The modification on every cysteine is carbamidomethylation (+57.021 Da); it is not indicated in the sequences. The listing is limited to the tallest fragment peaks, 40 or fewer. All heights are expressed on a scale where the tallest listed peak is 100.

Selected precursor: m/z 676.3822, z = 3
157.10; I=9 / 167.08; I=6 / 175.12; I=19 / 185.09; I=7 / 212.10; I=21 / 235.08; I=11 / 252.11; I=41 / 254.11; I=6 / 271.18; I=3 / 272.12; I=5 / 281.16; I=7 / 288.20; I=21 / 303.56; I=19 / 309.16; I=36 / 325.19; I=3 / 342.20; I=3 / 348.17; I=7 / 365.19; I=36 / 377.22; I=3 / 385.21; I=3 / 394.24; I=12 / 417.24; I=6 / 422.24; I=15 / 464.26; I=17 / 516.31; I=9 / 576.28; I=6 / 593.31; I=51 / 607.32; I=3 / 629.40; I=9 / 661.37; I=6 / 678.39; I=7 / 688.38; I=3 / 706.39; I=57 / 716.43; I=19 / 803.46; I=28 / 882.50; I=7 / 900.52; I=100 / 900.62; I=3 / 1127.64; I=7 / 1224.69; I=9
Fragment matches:
157.10	int(PS-CO)
167.08	int(PS-H2O)
175.12	y1
185.09	int(PS)
212.10	int(PN)
235.08	b2-NH3
252.11	b2
254.11	int(PSS-H2O)
271.18	y2-NH3
272.12	int(PSS)
288.20	y2
309.16	int(PPN)
325.19	int(PNL)
342.20	int(LVE)
348.17	b3-NH3
365.19	b3
385.21	int(LPSS)
417.24	y3
422.24	int(IPPN)
464.26	b4
516.31	y4
576.28	b5-NH3
593.31	b5
629.40	y5
661.37	y12++
678.39	a6
688.38	b6-H2O
706.39	b6
716.43	y6
803.46	y7
882.50	y8-H2O
900.52	y8
Best candidate: NHLVEIPPNLPSSLVELR (very strong)
Modifications: none; Elemental formula: C91H151N25O27; Calculated mass: 2026.1211 Da; Precursor mass error: +1.8 ppm; Matched intensity: 90%; Cleavages seen: 13 of 17; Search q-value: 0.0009; Source protein: Biglycan (BGN, O46403); Protein positions: 152-169; Organism: Equus caballus; Stretches of unproven order: N1-H2, P7-L10

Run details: In terms of species, the sample is from Equus caballus. Experimental condition: material: dentin. Digestion of the proteins employed trypsin. Analysis was carried out on Q Exactive HF.